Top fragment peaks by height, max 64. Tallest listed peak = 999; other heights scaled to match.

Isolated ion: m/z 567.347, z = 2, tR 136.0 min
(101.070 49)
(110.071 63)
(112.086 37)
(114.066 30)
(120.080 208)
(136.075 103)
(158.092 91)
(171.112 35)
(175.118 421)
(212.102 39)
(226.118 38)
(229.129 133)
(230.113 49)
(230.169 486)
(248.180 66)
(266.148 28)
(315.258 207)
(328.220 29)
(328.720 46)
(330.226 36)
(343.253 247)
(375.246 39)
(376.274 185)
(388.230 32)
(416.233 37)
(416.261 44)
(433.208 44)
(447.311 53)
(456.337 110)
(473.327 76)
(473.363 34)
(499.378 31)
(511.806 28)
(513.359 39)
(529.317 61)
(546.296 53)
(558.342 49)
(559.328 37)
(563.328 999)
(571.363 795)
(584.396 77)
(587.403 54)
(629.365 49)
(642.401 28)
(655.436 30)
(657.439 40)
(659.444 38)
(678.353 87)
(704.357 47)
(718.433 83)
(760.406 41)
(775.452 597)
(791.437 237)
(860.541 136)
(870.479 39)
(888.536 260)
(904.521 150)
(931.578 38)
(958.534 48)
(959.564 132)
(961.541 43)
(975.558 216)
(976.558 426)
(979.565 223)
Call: [TMT6plex]-LIDFGLAR
Estimated confidence: likely, 80%
Not ruled out: [TMT6plex]-ILDFGLAR, unlikely, 15%
Precursor neutral mass: 1132.679 Da
Explained peaks, taking the likeliest candidate:
563.33: y(5)
571.36: b(3)
775.45: b(5)
230.17: whole tag
175.12: y(1)
888.54: b(6)
343.25: b(1)
791.44: y(7)
120.08: F immonium
315.26: a(1)
860.54: a(6)
229.13: y(2)-NH3
959.56: b(7)
456.34: b(2)
158.09: y(1)-NH3
678.35: y(6)
718.43: b(4)
546.30: y(5)-NH3
558.34: prec-H2O++
433.21: int IDFG
416.26: y(4)
931.58: a(7)
112.09: R-NH3 immonium
171.11: int GL

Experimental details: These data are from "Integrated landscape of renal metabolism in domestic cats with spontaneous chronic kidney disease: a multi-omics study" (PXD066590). The material is from Felis catus. The sample: material: kidney cortex. Cleavage enzyme: trypsin. The spectra were recorded on Orbitrap Fusion Lumos.